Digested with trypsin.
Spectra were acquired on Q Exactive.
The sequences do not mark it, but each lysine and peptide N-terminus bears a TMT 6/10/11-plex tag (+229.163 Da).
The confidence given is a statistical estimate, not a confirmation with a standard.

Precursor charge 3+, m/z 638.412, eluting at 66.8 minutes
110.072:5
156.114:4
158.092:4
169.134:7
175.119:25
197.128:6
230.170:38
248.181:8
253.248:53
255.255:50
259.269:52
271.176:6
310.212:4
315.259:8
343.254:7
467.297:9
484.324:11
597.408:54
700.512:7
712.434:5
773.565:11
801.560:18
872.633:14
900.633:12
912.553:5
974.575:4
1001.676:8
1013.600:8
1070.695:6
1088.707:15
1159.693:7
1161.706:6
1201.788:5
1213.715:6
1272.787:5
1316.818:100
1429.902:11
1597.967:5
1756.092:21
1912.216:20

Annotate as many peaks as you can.
y1 175.119
y4 484.324
y5 597.408
y6 712.434
y8 912.553
y9 1013.600
y11 1213.715
b1 343.254
b2 700.512
b3 801.560
b4 900.633
b5 1001.676
b6 1088.707
b7 1201.788
b8 1316.818
b9 1429.902
y1-NH3 158.092
y2-NH3 271.176
y4-NH3 467.297
b6-H2O 1070.695
a1 315.259
a3 773.565
a4 872.633
internal-PV-CO 169.134
internal-PV 197.128
internal-LPV 310.212
intact tag 230.170

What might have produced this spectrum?
IKTVTSLDLPVLR (confidence 99%)